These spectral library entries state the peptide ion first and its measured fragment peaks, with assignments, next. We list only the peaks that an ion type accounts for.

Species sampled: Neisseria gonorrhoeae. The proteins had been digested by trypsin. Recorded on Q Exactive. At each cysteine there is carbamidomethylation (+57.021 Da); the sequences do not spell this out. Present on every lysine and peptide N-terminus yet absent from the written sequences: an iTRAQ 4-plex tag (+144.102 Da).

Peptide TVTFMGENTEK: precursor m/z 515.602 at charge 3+
-----
821.412 [7] = y6;
804.390 [14] = y6-NH3;
803.408 [2] = y6-H2O;
781.403 [17] = b6;
724.381 [12] = b5;
635.348 [17] = y4;
618.322 [24] = y4-NH3;
617.336 [8] = y4-H2O;
593.342 [44] = b4;
575.331 [42] = b4-H2O;
565.349 [27] = a4;
521.309 [33] = y3;
503.296 [4] = y3-H2O;
446.276 [47] = b3;
428.263 [100] = b3-H2O;
420.258 [38] = y2;
418.278 [5] = a3;
402.247 [48] = y2-H2O;
345.226 [27] = b2;
317.231 [7] = a2;
291.215 [96] = y1;
246.158 [30] = b1;
218.162 [16] = a1;
216.098 [4] = int NT;
187.072 [8] = int GE;
159.077 [5] = int GE-CO;
145.109 [29] = intact tag;
120.081 [25] = immonium F
-----
Assignment confidence: firm, 99%

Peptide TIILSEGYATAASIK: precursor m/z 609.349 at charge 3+
-----
858.504 [37] = b7;
783.474 [5] = b6-H2O;
734.456 [9] = y6;
672.436 [5] = b5;
654.432 [11] = b5-H2O;
633.407 [10] = y5;
585.408 [24] = b4;
562.373 [23] = y4;
491.332 [24] = y3;
472.325 [33] = b3;
444.330 [6] = a3;
404.298 [18] = y2;
403.252 [6] = y7²⁺;
359.240 [22] = b2;
291.215 [100] = y1;
246.157 [12] = b1;
218.161 [5] = a1;
145.109 [26] = intact tag;
136.076 [41] = immonium Y
-----
Assignment confidence: good, 90%